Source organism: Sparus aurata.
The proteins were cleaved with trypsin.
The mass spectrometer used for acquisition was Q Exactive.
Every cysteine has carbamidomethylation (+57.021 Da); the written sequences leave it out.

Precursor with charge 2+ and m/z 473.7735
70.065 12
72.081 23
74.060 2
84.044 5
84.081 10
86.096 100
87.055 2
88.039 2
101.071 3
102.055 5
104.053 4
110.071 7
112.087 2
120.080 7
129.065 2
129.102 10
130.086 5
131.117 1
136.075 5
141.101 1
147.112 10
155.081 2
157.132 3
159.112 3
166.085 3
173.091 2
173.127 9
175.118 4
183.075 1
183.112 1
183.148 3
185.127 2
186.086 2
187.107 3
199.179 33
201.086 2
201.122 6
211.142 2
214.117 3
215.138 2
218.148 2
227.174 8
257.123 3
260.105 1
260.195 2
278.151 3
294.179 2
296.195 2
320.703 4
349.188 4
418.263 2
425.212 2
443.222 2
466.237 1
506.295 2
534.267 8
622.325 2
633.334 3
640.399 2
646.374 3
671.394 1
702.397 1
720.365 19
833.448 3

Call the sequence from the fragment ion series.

The uncharged mass of the precursor at m/z 473.7735 (2+) is 945.532 Da.

Here is the y series, read from the C-terminus and starting from water plus a proton (19.018):
y1 147.112: +128.094 = K
y2 278.151: +131.039 = M
y3 349.188: +71.037 = A
y5 534.267: +185.079 = a gap (could be A + N, or G + Q, in either order)
y6 633.334: +99.067 = V
y7 720.365: +87.031 = S
y8 833.448: +113.083 = L/I
From: last y ion; to: whole peptide (MH+); difference: 113.09 = L/I

Partial sequence: LLSV[185.079 Da]AMK. L stands for leucine or isoleucine, which have the same mass.

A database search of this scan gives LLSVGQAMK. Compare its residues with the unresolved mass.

The gap of 185.079 is GQ, calculated 185.080.
The peptide's calculated mass is 945.532 Da.

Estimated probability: 0.99
Peak labels: 147.112 is y(1)+ +K, 278.151 is y(2)+ +M, 349.188 is y(3)+ +A, 534.267 is y(5)+ +GQ, 633.334 is y(6)+ +V, 720.365 is y(7)+ +S, 833.448 is y(8)+ +L, 227.174 is b(2)+ +LL, 129.102 is y(1)-H2O+, 130.086 is y(1)-NH3+, 296.195 is b(3)-H2O+, 199.179 is a(2)+, 159.112 is int SV-CO, 173.127 is int LS-CO, 183.112 is int LS-H2O, 186.086 is int GQ, 187.107 is int SV, 201.122 is int LS, 257.123 is int GQA, 72.081 is imm. V, 84.044 is imm. Q-NH3, 84.081 is imm. K-NH3, 86.096 is imm. L/I, 101.071 is imm. Q, 104.053 is imm. M